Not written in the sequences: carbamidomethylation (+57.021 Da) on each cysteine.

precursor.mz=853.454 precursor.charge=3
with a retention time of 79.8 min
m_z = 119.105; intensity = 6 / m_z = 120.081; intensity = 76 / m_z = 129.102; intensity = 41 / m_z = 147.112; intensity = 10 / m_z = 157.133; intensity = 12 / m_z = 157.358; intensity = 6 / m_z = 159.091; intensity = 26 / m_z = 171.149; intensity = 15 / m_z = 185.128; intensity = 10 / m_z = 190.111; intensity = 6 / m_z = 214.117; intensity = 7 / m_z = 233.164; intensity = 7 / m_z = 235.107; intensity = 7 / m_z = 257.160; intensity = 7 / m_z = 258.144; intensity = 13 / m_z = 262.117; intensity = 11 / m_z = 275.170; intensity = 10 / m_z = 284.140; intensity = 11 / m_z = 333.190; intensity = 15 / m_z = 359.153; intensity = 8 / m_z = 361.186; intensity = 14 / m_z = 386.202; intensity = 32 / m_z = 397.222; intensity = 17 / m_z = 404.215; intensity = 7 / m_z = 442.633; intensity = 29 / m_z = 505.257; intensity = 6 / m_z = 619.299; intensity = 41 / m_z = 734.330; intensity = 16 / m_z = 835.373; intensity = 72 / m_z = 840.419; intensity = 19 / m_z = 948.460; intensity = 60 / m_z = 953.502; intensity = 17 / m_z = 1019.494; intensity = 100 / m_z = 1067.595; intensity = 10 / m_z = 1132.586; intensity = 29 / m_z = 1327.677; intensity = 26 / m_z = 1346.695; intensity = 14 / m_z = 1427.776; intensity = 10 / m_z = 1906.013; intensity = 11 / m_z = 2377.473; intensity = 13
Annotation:
imm F	120.081
y1-H2O	129.102
y1	147.112
int. IA-CO	157.133
imm W	159.091
a2	171.149
int. IA	185.128
int. GGV	214.117
y2-H2O	257.160
y2-NH3	258.144
int. FGG	262.117
y2	275.170
int. PW	284.140
y6-NH3(2+)	359.153
int. FGGV	361.186
y3-H2O	386.202
int. PWL	397.222
y3	404.215
y5	619.299
y6	734.330
y7	835.373
b7	840.419
y8	948.460
b8	953.502
y9	1019.494
y10	1132.586
y13-H2O	1327.677
Proposed peptides:
#1 VVKDDPWLLFGGVIAITDSQEQK, probability 99%
PTMs: none
Calculated mass: 2557.3428 Da
Intensity explained: 83%
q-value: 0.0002
Neutral mass: 2557.340 Da
Order taken from the database: V1-W7, L9-V13, S19-Q20

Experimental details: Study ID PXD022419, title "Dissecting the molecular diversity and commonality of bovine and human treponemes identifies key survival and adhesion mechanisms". Experimental condition: material: cell pellet. Digest: trypsin. The mass spectrometer was Q Exactive.